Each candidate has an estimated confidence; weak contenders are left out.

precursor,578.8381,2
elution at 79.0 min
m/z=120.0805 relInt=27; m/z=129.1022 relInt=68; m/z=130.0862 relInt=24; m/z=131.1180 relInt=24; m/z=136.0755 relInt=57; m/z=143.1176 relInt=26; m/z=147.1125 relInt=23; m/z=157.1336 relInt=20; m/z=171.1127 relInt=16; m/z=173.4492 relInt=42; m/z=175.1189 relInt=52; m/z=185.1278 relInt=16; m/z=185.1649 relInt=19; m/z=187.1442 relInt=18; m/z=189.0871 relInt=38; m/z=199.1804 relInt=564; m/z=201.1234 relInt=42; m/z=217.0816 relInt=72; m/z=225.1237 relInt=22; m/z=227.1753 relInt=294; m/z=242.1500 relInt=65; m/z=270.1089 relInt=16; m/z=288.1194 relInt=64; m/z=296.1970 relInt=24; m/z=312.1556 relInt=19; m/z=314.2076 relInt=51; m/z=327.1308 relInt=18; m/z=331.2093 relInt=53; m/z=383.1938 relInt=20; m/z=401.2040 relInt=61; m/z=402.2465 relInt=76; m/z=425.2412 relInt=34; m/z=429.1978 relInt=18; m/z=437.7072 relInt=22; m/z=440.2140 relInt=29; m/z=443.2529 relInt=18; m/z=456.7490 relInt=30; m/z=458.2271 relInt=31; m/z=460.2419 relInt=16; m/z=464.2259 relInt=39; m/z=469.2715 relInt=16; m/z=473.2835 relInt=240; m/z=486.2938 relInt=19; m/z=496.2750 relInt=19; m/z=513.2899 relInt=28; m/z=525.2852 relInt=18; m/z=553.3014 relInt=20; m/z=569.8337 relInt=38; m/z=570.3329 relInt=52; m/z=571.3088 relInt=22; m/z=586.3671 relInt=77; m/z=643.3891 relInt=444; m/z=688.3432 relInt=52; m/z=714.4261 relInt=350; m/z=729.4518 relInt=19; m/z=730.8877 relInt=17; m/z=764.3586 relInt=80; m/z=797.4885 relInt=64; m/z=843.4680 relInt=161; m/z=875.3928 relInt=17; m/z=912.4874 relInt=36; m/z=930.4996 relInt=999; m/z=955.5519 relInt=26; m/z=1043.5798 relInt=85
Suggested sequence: ILSEAGIAAGVR
Probability correct: 99%
Modified residues: none
Monoisotopic mass: 1155.6612 Da
Intensity explained: 83%
Cleavages seen: 10 of 11
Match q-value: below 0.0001
Protein's organism: Enterocloster hominis
Neutral mass: 1155.662 Da
Order not shown by the fragments: G10-V11
Ions assigned:
int(GI-28)	143.1176
int(IA-28)	157.1336
int(GI)	171.1127
y1	175.1189
int(IA)	185.1278
int(SE-28)	189.0871
a2	199.1804
int(LS)	201.1234
int(SE)	217.0816
b2	227.1753
int(AGI)	242.1500
int(SEA-18)	270.1089
int(SEA)	288.1194
b3-18	296.1970
b3	314.2076
y3	331.2093
int(LSEA)	401.2040
y4	402.2465
b4-18	425.2412
b4	443.2529
y10-18(2+)	456.7490
y5	473.2835
b5-18	496.2750
y11-18(2+)	513.2899
b6-18	553.3014
prec-18(2+)	569.8337
prec-18(2+) M+1	570.3329
b6	571.3088
y6	586.3671
y7	643.3891
y8	714.4261
y9	843.4680
y10-18	912.4874
y10	930.4996
y11	1043.5798

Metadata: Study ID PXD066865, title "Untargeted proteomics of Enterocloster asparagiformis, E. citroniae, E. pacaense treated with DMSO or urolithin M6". Sample conditions: material: cell lysate; treatment: vehicle (DMSO); time: 4 h. The proteins had been digested by trypsin. The mass spectrometer used for acquisition was Orbitrap Fusion.